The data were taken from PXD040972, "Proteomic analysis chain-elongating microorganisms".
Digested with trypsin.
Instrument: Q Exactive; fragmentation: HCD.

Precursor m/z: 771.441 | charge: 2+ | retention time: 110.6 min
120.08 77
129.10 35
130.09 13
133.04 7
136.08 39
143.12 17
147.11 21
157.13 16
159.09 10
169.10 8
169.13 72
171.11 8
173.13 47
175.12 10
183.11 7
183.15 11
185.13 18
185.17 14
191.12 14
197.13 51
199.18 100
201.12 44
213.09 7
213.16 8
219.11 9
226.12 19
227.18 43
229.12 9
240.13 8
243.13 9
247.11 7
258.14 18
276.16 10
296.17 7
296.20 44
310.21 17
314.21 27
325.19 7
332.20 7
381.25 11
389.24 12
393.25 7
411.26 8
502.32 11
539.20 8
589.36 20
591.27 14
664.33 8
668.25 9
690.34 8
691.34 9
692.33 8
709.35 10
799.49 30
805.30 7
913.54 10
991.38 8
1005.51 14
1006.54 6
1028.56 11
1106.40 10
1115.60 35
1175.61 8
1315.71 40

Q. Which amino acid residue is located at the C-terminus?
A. Lysine [K].

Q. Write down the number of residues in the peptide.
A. Residues: 14.

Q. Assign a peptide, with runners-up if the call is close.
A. IISISDNPLSLIEK, probability 0.99

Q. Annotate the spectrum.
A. 129.10 (y1-H2O) | 130.09 (y1-NH3) | 147.11 (y1) | 199.18 (a2) | 227.18 (b2) | 258.14 (y2-H2O) | 276.16 (y2) | 296.20 (b3-H2O) | 314.21 (b3) | 325.19 (internal-NPL) | 389.24 (y3) | 411.26 (internal-PLSL) | 502.32 (y4) | 589.36 (y5) | 799.49 (y7) | 913.54 (y8) | 1028.56 (y9) | 1115.60 (y10) | 1315.71 (y12)